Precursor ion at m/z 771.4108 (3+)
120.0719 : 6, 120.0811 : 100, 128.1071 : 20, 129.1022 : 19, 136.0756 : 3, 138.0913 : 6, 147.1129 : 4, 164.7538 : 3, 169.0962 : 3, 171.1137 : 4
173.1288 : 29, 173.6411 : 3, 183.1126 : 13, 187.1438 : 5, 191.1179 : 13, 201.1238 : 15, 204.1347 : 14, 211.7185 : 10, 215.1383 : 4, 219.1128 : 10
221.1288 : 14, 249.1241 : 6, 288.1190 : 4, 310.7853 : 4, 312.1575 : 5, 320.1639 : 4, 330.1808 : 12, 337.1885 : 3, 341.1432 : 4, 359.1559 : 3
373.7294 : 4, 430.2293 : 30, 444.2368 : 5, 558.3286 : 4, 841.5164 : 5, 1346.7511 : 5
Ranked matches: {"VTFAADTLFDFDKAVLKPEGK": "probable"}
Molecular formula: C108H166N24O32 | Monoisotopic mass: 2311.2100 Da | Intensity explained: 79% | Bond coverage: 6 of 20 | Neutral mass: 2311.211 Da
Annotated peaks: 120.0811 = imm. F; 129.1022 = y1-18; 147.1129 = y1; 171.1137 = int AV; 173.1288 = a2; 183.1126 = b2-18; 187.1438 = int TL-28; 191.1179 = int FA-28; 201.1238 = b2; 204.1347 = y2; 215.1383 = int TL; 219.1128 = int FA; 221.1288 = int TF-28; 249.1241 = int TF; 288.1190 = int ADT; 320.1639 = int TFA; 330.1808 = b3-18; 359.1559 = int AADT; 430.2293 = y4; 558.3286 = y5; 841.5164 = y8

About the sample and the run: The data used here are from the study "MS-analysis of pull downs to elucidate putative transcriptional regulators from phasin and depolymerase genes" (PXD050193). Species: Cupriavidus necator H16. Promoter pull-down assays with crude protein extracts of a Ralstonia eutropha (Cupriavidus necator) H16-derived PHA copolymer-producing strain were used to find putative transcriptional regulators of the phasin gene phaP1 and the depolymerase genes phaZ3 and phaZ5. Extracts came from the growth phase (24 h, basal PHA) and the PHA-accumulation phase (72 h) on canola oil. The sample: strain: Re2058/pCB113 (derived from H16); material: promoter pull-down eluate from crude protein extract; medium: mineral salts medium with canola oil and urea; treatment: promoter DNA pull-down. The digestion used trypsin. Recorded on Q Exactive HF. Fragments with a clear isotope pattern were recalculated as singly charged ions.